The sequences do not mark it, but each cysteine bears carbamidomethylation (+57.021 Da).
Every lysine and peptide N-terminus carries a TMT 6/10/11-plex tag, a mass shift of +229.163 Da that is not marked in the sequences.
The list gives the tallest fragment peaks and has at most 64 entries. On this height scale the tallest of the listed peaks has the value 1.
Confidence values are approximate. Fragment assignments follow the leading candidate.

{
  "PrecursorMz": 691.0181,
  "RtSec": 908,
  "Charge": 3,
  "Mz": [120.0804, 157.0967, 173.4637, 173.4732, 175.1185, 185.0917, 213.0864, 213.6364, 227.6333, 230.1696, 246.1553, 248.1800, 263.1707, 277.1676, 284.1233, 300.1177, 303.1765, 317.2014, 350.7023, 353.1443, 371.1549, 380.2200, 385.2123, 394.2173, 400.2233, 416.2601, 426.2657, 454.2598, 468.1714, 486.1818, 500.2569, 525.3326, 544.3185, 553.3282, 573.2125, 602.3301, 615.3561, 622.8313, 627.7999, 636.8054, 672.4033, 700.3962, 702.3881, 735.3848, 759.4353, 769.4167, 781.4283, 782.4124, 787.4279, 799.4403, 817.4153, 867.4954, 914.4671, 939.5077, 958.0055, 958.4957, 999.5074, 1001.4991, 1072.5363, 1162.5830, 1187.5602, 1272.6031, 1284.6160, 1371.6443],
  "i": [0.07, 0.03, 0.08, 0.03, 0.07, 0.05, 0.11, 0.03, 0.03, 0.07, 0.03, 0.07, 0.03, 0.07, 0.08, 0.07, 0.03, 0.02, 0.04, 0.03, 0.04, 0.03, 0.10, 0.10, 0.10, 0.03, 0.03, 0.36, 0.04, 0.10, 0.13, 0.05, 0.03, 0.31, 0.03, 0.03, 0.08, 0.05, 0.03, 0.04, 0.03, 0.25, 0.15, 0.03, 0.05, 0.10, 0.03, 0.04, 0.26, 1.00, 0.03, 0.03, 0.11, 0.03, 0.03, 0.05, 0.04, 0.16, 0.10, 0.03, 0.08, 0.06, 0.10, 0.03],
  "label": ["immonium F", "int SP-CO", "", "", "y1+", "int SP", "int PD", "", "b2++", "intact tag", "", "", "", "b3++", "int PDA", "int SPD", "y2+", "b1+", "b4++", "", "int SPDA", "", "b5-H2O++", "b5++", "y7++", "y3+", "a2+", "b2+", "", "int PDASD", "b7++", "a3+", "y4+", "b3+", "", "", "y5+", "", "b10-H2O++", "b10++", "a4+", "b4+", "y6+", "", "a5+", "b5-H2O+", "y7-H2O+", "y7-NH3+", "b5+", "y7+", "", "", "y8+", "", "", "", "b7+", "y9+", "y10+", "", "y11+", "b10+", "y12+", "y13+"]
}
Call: SHVFSPDASDPSAQLQR [99%]
Calculated monoisotopic mass: 2070.0333 Da
Error: -0.4 ppm
Cleavages seen: 16 of 16
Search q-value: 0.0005
Protein match: Transcription factor CBF/NF-Y/archaeal histone domain-containing protein (CTHT_0034690, G0S6F1)
Residues: 157-173
Species: Chaetomium thermophilum
Residues whose order the peaks leave open: none

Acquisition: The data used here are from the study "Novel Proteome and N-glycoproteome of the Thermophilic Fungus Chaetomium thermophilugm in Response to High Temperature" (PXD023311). This one is from Thermochaetoides thermophila. Sample details: strain: CGMCC 3.17990; material: mycelium; medium: CCM medium; time: 3 days growth; temperature: 30, 50 and 55 °C mixed in one TMT set; fraction: 16. The protease here was trypsin. Tandem mass spectra were obtained on Q Exactive Plus by means of HCD fragmentation.